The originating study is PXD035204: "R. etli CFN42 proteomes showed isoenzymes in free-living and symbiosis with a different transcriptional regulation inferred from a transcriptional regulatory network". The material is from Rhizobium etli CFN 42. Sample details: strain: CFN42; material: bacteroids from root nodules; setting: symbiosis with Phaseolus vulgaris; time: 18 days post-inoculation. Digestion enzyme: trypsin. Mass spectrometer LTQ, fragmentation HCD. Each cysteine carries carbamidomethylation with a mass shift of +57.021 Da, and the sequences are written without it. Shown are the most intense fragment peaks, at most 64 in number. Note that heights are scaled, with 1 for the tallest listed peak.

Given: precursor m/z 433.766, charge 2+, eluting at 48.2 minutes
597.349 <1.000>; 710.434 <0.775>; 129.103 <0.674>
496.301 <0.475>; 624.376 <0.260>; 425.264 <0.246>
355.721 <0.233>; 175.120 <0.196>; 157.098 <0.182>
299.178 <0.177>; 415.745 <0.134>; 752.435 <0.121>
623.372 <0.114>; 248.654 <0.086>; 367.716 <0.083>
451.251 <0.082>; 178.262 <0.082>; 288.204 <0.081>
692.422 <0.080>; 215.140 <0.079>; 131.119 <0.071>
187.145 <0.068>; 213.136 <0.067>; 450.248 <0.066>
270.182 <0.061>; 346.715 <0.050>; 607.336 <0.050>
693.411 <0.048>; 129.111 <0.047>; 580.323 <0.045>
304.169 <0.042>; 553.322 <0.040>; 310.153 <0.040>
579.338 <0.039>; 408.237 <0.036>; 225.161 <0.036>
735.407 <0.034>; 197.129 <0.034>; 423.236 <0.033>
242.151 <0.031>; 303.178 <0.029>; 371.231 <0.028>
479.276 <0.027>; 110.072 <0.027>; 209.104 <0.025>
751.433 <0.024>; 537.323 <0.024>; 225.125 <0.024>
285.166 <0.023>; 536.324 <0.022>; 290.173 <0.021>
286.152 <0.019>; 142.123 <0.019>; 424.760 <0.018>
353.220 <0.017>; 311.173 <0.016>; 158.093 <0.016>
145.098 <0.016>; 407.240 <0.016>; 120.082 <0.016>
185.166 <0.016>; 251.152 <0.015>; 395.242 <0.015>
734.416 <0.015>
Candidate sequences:
* GVLTAHLR	99%
PTMs: none | Chemical formula: C38H67N13O10 | Theoretical neutral mass: 865.5134 Da | Intensity explained: 74% | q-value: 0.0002 | Protein: Beta-ketoacyl-[acyl-carrier-protein] synthase III (fabH, Q2KA01) | Residues: 158-165 | Organism: Rhizobium etli
Ion assignments: 110.07 is H immonium, 129.10 is a2, 157.10 is b2, 158.09 is y1-NH3, 175.12 is y1, 187.15 is int(LT-CO), 197.13 is int(LT-H2O), 209.10 is int(AH), 215.14 is int(LT), 248.65 is y4++, 251.15 is int(HL), 270.18 is b3, 288.20 is y2, 290.17 is y5-H2O++, 299.18 is y5++, 310.15 is int(TAH), 346.72 is y6-H2O++, 353.22 is b4-H2O, 355.72 is y6++, 371.23 is b4, 408.24 is y3-NH3, 423.24 is int(LTAH), 424.76 is precursor-H2O++, 425.26 is y3, 479.28 is y4-NH3, 496.30 is y4, 579.34 is y5-H2O, 580.32 is y5-NH3, 597.35 is y5, 693.41 is y6-NH3, 710.43 is y6